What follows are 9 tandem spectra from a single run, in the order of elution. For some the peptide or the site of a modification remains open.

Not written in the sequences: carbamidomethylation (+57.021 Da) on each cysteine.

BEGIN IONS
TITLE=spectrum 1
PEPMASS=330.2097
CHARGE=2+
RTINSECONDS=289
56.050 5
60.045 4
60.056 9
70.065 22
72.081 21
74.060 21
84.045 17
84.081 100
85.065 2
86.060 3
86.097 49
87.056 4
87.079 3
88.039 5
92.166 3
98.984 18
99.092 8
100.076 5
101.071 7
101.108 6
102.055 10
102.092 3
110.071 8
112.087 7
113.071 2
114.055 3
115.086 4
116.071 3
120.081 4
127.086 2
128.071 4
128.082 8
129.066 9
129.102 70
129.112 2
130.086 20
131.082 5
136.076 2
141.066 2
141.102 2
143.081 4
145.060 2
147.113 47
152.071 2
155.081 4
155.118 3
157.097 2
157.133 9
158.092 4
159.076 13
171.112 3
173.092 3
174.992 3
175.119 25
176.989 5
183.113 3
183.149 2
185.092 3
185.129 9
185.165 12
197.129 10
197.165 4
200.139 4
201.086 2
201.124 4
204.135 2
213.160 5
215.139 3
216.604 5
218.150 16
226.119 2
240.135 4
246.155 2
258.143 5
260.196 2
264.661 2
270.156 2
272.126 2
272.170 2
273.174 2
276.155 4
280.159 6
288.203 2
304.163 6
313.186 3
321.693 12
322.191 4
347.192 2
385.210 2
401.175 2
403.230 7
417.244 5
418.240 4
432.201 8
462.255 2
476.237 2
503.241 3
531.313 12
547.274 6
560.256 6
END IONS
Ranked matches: unassigned

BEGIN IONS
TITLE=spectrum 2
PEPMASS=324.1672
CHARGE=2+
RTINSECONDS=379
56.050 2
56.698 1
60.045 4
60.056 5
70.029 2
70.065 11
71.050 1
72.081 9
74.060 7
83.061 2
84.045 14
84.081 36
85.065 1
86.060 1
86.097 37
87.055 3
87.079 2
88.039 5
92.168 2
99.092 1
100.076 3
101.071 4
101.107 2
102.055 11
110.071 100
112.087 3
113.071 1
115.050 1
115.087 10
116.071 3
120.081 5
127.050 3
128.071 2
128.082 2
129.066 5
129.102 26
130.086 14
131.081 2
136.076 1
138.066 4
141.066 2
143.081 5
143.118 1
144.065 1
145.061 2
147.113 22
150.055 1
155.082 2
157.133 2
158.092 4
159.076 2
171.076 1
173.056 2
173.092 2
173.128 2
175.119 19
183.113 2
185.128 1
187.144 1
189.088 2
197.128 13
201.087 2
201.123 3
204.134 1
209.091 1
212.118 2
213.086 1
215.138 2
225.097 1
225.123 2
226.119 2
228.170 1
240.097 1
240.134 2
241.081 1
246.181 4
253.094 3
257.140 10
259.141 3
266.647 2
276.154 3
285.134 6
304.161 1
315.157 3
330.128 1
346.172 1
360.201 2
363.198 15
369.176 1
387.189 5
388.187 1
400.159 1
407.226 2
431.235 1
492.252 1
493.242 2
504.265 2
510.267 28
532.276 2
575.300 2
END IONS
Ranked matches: not identified

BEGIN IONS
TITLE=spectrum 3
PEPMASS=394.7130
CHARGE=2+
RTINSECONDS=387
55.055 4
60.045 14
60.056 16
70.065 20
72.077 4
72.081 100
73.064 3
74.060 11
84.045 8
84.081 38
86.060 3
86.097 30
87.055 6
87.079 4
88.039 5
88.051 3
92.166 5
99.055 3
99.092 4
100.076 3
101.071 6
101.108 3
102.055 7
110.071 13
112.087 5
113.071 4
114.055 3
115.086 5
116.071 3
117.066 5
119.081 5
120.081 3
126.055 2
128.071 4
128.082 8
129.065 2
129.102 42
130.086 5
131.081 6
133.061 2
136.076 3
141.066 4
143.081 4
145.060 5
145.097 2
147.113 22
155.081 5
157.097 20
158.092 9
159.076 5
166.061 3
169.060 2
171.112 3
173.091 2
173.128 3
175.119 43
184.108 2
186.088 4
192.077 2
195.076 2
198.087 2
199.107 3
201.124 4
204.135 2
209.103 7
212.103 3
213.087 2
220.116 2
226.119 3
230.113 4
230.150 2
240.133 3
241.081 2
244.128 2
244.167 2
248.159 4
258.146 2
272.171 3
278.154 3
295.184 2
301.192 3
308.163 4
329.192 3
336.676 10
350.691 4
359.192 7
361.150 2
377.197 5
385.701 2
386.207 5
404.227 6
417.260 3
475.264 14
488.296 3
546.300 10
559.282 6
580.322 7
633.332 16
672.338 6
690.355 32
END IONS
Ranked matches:
* KTEEPGK: probable, 90%
Chemical formula: C33H57N9O13
Fragment ions:
m/z 147.113: y1
m/z 204.135: y2
m/z 301.192: y3
m/z 559.282: y5
m/z 230.150: b2
m/z 359.192: b3
m/z 129.102: y1-H2O
m/z 130.086: y1-NH3
m/z 101.108: a1
m/z 385.701: parent-H2O^2
m/z 70.065: immonium P
m/z 74.060: immonium T
m/z 84.045: immonium E-H2O
m/z 84.081: immonium K-NH3
m/z 102.055: immonium E
Probable second peptide in the scan: VGSAAQTR/2 at m/z 395.21, with b2 157.097, y1 175.119, b3 244.128, b5 386.207, y3 404.227, y4 475.264, y5 546.300, y6 633.332, y7 690.355

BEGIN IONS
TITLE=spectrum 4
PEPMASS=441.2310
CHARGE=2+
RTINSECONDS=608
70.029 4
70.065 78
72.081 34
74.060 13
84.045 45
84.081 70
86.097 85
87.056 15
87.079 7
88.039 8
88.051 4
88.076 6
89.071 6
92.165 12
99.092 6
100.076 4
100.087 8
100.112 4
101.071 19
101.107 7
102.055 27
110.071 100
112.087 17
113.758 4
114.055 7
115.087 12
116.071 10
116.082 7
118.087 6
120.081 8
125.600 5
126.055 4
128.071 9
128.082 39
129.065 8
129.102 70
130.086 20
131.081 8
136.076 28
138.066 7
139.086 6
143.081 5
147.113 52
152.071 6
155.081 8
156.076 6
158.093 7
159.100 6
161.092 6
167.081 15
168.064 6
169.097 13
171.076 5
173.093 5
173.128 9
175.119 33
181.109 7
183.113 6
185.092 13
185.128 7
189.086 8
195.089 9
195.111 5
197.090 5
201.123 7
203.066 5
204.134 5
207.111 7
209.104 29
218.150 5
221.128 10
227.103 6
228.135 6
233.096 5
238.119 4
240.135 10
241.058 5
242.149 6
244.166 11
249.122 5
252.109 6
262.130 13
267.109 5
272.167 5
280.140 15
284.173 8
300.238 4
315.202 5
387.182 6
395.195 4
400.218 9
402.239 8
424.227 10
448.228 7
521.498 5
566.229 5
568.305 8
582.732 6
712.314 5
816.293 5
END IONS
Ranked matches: unassigned

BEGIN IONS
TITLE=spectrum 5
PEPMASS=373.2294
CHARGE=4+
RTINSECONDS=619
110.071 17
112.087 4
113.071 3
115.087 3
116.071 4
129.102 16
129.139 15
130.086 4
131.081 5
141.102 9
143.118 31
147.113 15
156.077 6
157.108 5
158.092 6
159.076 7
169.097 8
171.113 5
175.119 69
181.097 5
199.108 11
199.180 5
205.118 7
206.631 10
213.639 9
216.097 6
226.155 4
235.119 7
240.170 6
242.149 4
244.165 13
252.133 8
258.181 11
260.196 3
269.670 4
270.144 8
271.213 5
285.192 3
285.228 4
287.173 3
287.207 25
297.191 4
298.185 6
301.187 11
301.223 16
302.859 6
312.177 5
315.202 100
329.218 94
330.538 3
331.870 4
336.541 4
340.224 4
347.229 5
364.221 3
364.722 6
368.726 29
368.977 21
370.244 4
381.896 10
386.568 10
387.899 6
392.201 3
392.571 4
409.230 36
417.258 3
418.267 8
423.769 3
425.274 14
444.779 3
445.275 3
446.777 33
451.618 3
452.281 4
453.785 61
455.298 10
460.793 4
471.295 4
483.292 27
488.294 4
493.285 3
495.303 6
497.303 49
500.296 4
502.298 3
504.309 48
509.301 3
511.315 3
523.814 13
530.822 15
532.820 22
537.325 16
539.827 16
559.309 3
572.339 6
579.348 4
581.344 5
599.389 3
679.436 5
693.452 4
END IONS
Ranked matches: unidentified

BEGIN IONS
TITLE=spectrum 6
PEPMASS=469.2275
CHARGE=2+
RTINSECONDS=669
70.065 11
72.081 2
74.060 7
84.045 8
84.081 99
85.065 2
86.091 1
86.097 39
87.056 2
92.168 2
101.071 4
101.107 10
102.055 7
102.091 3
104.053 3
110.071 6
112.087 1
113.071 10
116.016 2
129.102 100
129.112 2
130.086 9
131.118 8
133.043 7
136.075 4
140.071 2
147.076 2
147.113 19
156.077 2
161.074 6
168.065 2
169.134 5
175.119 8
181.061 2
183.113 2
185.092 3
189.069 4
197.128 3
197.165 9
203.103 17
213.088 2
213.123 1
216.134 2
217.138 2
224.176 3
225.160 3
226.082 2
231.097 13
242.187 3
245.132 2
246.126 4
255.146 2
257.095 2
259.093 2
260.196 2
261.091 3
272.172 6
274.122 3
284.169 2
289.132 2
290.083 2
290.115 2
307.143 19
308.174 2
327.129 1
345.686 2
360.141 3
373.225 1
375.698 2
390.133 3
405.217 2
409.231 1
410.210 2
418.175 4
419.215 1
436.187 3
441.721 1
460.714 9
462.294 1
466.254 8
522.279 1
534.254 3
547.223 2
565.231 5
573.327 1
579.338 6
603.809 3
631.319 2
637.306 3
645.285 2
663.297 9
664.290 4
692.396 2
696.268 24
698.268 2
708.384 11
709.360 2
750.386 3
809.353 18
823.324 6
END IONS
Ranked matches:
* KLMEECK: secure, 99%
Chemical formula: C38H68N10O13S2
Fragment ions:
m/z 147.113: y1
m/z 307.143: y2
m/z 436.187: y3
m/z 565.231: y4
m/z 696.268: y5
m/z 809.353: y6
m/z 242.187: b2
m/z 373.225: b3
m/z 129.102: y1-H2O
m/z 130.086: y1-NH3
m/z 289.132: y2-H2O
m/z 290.115: y2-NH3
m/z 418.175: y3-H2O
m/z 547.223: y4-H2O
m/z 224.176: b2-H2O
m/z 225.160: b2-NH3
m/z 101.107: a1
m/z 460.714: parent-NH3^2
m/z 390.133: MEE internal
m/z 84.045: immonium E-H2O
m/z 84.081: immonium K-NH3
m/z 86.097: immonium L/I
m/z 102.055: immonium E
m/z 104.053: immonium M
m/z 133.043: immonium C(cam)

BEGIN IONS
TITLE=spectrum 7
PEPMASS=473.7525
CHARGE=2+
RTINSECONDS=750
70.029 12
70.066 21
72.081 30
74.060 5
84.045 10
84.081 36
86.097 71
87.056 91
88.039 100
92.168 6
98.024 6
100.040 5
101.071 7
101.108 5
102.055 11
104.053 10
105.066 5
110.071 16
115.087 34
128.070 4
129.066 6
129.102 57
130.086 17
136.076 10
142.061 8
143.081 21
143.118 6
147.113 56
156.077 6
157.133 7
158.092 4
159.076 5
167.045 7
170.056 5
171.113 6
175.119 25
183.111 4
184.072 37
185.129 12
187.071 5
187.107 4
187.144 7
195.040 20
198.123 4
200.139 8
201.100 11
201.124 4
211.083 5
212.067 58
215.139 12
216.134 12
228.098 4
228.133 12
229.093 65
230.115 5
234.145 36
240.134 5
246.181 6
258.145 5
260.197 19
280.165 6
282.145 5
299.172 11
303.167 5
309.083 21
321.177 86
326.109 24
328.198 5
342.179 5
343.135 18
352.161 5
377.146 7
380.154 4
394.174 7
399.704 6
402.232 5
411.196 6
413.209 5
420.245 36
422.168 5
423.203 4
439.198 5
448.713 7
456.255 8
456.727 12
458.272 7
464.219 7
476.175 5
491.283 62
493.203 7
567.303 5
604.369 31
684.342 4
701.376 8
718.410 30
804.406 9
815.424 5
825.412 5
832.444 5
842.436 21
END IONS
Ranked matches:
* NNNLAVSSK: secure, 99%
Chemical formula: C38H67N13O15
Fragment ions:
m/z 147.113: y1
m/z 234.145: y2
m/z 321.177: y3
m/z 420.245: y4
m/z 491.283: y5
m/z 604.369: y6
m/z 718.410: y7
m/z 832.444: y8
m/z 229.093: b2
m/z 343.135: b3
m/z 129.102: y1-H2O
m/z 130.086: y1-NH3
m/z 216.134: y2-H2O
m/z 303.167: y3-H2O
m/z 402.232: y4-H2O
m/z 701.376: y7-NH3
m/z 815.424: y8-NH3
m/z 211.083: b2-H2O
m/z 212.067: b2-NH3
m/z 326.109: b3-NH3
m/z 439.198: b4-NH3
m/z 87.056: a1
m/z 201.100: a2
m/z 143.118: AV-CO internal
m/z 157.133: LA-CO internal
m/z 171.113: AV internal
m/z 185.129: LA internal
m/z 187.107: VS internal
m/z 200.139: NL-CO internal
m/z 228.133: NL internal
m/z 240.134: AVS-H2O internal
m/z 258.145: AVS internal
m/z 299.172: NLA internal
m/z 342.179: NNL internal
m/z 72.081: immonium V
m/z 84.081: immonium K-NH3
m/z 86.097: immonium L/I
m/z 101.108: immonium K

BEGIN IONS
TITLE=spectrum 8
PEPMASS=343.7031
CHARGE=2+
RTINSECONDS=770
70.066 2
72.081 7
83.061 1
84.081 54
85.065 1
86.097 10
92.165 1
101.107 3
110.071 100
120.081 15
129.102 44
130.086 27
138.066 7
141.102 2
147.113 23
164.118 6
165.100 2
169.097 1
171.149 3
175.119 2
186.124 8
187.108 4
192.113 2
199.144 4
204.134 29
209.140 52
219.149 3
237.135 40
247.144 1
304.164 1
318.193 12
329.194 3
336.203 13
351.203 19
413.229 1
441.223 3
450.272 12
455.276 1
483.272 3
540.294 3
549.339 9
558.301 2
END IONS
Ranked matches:
* TARGPGK: outside chance, 25%
* TAGRPGK: outside chance, 15%
Two adjacent residues could be the other way round.
Fragment ions (first sequence):
m/z 147.113: y1
m/z 204.134: y2
m/z 329.194: b3
m/z 483.272: b5
m/z 540.294: b6
m/z 129.102: y1-H2O
m/z 130.086: y1-NH3
m/z 186.124: y2-H2O
m/z 187.108: y2-NH3
m/z 455.276: a5
m/z 70.066: immonium P
m/z 84.081: immonium K-NH3
m/z 101.107: immonium K

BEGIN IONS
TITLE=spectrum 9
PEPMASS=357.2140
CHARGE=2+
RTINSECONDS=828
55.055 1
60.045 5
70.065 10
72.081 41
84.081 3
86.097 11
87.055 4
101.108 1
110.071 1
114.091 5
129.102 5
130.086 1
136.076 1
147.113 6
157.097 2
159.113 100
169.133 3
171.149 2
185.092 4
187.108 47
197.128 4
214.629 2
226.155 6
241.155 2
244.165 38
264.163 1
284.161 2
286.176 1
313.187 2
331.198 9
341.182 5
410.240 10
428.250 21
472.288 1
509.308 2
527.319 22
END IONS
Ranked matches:
* TLAPSPK: uncertain, 45%
Fragment ions:
m/z 147.113: y1
m/z 244.165: y2
m/z 331.198: y3
m/z 428.250: y4
m/z 214.629: y4^2
m/z 286.176: b3
m/z 129.102: y1-H2O
m/z 130.086: y1-NH3
m/z 226.155: y2-H2O
m/z 313.187: y3-H2O
m/z 410.240: y4-H2O
m/z 197.128: b2-H2O
m/z 60.045: immonium S
m/z 70.065: immonium P
m/z 84.081: immonium K-NH3
m/z 86.097: immonium L/I
m/z 101.108: immonium K

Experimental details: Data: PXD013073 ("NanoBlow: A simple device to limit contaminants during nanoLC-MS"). Species: Mus musculus. Recorded for this sample: material: brain tryptic digest; dose: 500 ng peptide injected. The peptides result from digestion with trypsin. For these measurements the instrument was Q Exactive and fragmentation was done by HCD.